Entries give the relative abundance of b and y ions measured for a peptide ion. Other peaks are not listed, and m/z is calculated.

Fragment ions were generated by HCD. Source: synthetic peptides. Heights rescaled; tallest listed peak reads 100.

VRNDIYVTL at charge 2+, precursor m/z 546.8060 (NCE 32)
132.102 17 y1
233.150 67 y2
243.127 2 b4 2+
256.177 1 b2
299.669 1 b5 2+
332.218 1 y3
381.201 3 b6 2+
481.259 6 b8 2+
485.247 28 b4
598.331 46 b5
761.394 100 b6
860.462 70 b7
961.510 12 b8

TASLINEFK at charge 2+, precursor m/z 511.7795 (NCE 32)
147.113 43 y1
173.092 73 b2
260.124 16 b3
294.181 27 y2
373.208 4 b4
423.224 8 y3
537.267 41 y4
650.351 57 y5
763.435 27 y6
850.467 100 y7
921.504 9 y8

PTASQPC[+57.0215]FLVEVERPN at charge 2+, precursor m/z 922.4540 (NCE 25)
199.108 6 b2
230.114 7 y2
270.145 10 b3
357.177 8 b4
386.215 6 y3
485.235 27 b5
515.257 7 y4
614.326 9 y5
680.340 12 y11 2+
742.319 2 b7
743.368 15 y6
744.369 4 y12 2+
807.901 5 b14 2+
823.404 2 y14 2+
842.437 13 y7
856.427 2 b15 2+
873.928 2 y15 2+
889.387 2 b8
955.521 7 y8
1002.471 4 b9
1101.540 4 b10
1102.589 7 y9
1230.582 4 b11
1262.620 4 y10
1359.673 100 y11
1487.731 5 y12
1574.763 9 y13
1614.794 2 b14
1645.800 3 y14

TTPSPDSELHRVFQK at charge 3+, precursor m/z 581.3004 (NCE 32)
147.113 21 y1
203.103 24 b2
275.171 5 y2
300.155 7 b3
422.240 7 y3
572.317 17 y9 2+
611.297 14 b11 2+
629.831 9 y10 2+
678.357 100 y11 2+
721.873 34 y12 2+
734.365 5 b13 2+
770.399 77 y13 2+

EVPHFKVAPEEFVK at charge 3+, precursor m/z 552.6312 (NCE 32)
147.113 37 y1
197.128 1 y3 2+
229.118 24 b2
246.181 16 y2
326.171 1 b3
374.697 99 y6 2+
393.250 16 y3
410.216 15 y7 2+
454.753 1 b8 2+
463.230 3 b4
522.292 21 y4
523.798 3 y9 2+
567.801 2 b10 2+
597.332 14 y10 2+
632.322 2 b11 2+
651.335 19 y5
665.861 41 y11 2+
714.388 77 y12 2+
738.393 2 b6
748.388 100 y6
763.922 1 y13 2+
819.425 41 y7
837.462 1 b7
908.499 3 b8
918.493 22 y8
1046.588 16 y9
1193.656 22 y10
1330.715 1 y11

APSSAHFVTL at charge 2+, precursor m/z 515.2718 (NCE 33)
132.102 42 y1
169.097 32 b2
233.150 100 y2
256.129 4 b3
276.132 6 b6 2+
349.666 27 b7 2+
399.201 7 b8 2+
414.198 30 b5
449.725 4 b9 2+
479.753 42 y9 2+
551.257 25 b6
616.345 7 y5
698.326 42 b7
774.414 8 y7
797.394 41 b8
861.446 41 y8
898.442 13 b9
958.499 9 y9

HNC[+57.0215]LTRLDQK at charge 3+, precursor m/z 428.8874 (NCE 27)
147.113 7 y1
252.109 11 b2
275.171 18 y2
391.690 3 b6 2+
412.140 5 b3
448.232 1 b7 2+
503.282 1 y4
505.745 100 b8 2+
517.277 6 y8 2+
525.224 2 b4
569.775 10 b9 2+
574.298 12 y9 2+

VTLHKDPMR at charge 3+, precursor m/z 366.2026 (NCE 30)
175.119 29 y1
201.123 4 b2
202.110 2 y3 2+
306.159 3 y2
323.671 2 y5 2+
347.698 1 b6 2+
392.200 64 y6 2+
403.212 100 y3
448.742 7 y7 2+
499.266 19 y8 2+
518.239 17 y4
646.334 35 y5
783.393 13 y6

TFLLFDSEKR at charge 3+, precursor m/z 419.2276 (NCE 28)
175.119 11 y1
249.123 39 b2
303.214 6 y2
317.661 8 y5 2+
362.207 10 b3
391.196 56 y6 2+
447.738 72 y7 2+
504.280 88 y8 2+
519.289 20 y4
577.814 15 y9 2+
634.315 40 y5
781.384 100 y6
894.468 18 y7

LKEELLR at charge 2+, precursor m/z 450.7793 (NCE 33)
175.119 38 y1
242.186 12 b2
288.203 4 y2
371.229 9 b3
394.237 41 y6 2+
401.287 7 y3
530.330 17 y4
659.372 100 y5
787.467 12 y6